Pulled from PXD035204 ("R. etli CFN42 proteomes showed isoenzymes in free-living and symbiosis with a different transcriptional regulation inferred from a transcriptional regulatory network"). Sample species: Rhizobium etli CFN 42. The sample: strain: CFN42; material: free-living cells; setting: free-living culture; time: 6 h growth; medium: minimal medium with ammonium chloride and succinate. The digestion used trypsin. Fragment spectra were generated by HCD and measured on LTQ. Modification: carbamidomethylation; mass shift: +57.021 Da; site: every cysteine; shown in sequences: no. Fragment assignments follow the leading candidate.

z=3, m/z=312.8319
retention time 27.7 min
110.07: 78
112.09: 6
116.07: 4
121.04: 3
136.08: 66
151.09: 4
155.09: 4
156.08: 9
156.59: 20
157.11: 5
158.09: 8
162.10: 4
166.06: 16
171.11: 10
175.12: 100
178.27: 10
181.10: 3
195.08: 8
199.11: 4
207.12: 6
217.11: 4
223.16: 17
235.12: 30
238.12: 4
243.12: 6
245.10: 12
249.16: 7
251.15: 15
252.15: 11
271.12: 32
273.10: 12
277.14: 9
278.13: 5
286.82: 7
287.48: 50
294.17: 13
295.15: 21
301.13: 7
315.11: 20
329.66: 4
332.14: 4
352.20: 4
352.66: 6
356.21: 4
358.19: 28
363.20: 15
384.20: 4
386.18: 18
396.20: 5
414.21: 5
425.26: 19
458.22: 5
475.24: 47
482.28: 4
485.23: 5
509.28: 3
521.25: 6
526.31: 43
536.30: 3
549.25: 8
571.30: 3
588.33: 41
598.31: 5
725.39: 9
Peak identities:
y1: 175.12
y2(2+): 156.59
y3: 475.24
y3(2+): 238.12
y4: 588.33
y5: 725.39
y5(2+): 363.20
y1-18: 157.11
y1-17: 158.09
y2-18: 294.17
y2-17: 295.15
y3-17: 458.22
y4-17: 571.30
b2-17: 195.08
b3-17: 332.14
int. PH-28: 207.12
int. HL-28: 223.16
int. PH: 235.12
int. HL: 251.15
int. YH: 301.13
int. HLY: 414.21
H immonium: 110.07
R-17 immonium: 112.09
Y immonium: 136.08
Likeliest peptide: NPHLYHR
How sure: firm, 99%
Mods: none; Chemical formula: C42H61N15O10; Monoisotopic mass: 935.4726 Da; Precursor mass error: +1.4 ppm; Intensity explained: 56%; Bond coverage: 5 of 6; Source protein: Integration host factor subunit beta (ihfB, Q2KD65); Taxon: Rhizobium etli; Precursor neutral mass: 935.474 Da